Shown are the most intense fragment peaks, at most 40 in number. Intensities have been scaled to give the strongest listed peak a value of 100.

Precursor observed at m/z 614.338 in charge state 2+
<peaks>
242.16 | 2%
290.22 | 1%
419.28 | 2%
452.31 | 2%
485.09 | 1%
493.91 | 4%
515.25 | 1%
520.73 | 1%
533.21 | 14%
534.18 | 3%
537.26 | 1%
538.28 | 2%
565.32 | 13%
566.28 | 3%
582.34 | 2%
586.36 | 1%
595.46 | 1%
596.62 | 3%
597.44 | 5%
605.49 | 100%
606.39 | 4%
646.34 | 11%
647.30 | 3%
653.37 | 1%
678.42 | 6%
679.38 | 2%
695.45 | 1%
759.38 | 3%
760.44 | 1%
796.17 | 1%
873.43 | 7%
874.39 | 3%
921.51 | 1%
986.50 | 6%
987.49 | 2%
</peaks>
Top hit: QIINLINEDR 0.99
PTMs: none
Elemental formula: C52H90N16O18
Calculated monoisotopic mass: 1226.6619 Da
Share of listed intensity explained: 87%
Neutral mass: 1226.661 Da
Order not shown by the fragments: Q1-I2, N7-R10
Peak assignments: 533.21 y4, 646.34 y5, 759.38 y6, 873.43 y7, 986.50 y8, 493.91 y8^2+, 242.16 b2, 582.34 b5, 695.45 b6, 565.32 b5-NH3, 678.42 b6-NH3, 605.49 precursor-H2O^2+, 534.18 y4 isotope, 566.28 b5-NH3 isotope, 647.30 y5 isotope, 679.38 b6-NH3 isotope, 760.44 y6 isotope, 874.39 y7 isotope, 987.49 y8 isotope

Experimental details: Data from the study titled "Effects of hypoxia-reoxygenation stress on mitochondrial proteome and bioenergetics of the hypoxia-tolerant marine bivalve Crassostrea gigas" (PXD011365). The sample derives from Magallana gigas. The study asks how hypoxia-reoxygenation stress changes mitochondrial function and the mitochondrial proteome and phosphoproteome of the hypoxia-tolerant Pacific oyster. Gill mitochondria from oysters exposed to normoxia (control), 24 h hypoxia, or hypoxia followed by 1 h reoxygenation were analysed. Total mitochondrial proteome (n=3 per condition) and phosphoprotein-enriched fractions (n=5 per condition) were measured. Experimental condition: material: gill mitochondria; extract: phosphoprotein-enriched mitochondrial proteins. The peptides result from digestion with trypsin. MS2 resolution: low (0.5 m/z tolerance).